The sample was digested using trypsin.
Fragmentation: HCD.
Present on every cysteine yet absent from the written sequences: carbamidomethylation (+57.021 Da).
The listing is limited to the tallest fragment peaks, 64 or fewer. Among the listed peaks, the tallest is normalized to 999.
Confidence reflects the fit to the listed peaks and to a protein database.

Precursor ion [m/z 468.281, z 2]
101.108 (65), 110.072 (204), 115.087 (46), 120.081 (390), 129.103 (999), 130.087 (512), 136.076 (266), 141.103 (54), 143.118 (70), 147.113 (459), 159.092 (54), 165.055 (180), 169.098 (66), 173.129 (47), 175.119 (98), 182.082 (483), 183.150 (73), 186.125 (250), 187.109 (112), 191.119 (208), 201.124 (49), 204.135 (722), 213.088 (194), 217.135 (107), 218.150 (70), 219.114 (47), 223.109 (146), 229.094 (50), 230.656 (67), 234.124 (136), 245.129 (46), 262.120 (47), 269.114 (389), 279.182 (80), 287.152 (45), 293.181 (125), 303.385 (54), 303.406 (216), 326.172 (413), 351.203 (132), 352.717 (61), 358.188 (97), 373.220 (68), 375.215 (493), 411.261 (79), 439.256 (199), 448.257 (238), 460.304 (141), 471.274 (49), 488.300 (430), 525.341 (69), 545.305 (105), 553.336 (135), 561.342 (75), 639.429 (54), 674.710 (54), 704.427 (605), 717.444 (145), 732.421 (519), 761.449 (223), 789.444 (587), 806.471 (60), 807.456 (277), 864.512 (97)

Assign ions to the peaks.
y1 (147.113) | y2 (204.135) | y3 (351.203) | y4 (448.257) | y5 (561.342) | y6 (717.444) | y7 (864.512) | b2 (219.114) | b3 (375.215) | b4 (488.300) | b5^2 (293.181) | b6 (732.421) | b7 (789.444) | y1-18 (129.103) | y1-17 (130.087) | y2-18 (186.125) | y2-17 (187.109) | b3-17 (358.188) | b4-17 (471.274) | a2 (191.119) | a4 (460.304) | a6 (704.427) | a7 (761.449) | internal PF-28 (217.135) | internal PF (245.129) | immonium K (101.108) | immonium F (120.081)

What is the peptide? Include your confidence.
AFRIPFGK
ID confidence: 99%

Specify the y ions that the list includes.
y1, y2, y3, y4, y5, y6 and y7.

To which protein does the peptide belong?
GEO11443p1 (UQCR-6.4, Q500Y7), residues 2 to 9.

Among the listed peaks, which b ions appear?
b2, b3, b4, b5, b6 and b7.

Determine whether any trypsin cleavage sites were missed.
1; cleavage was missed after R3.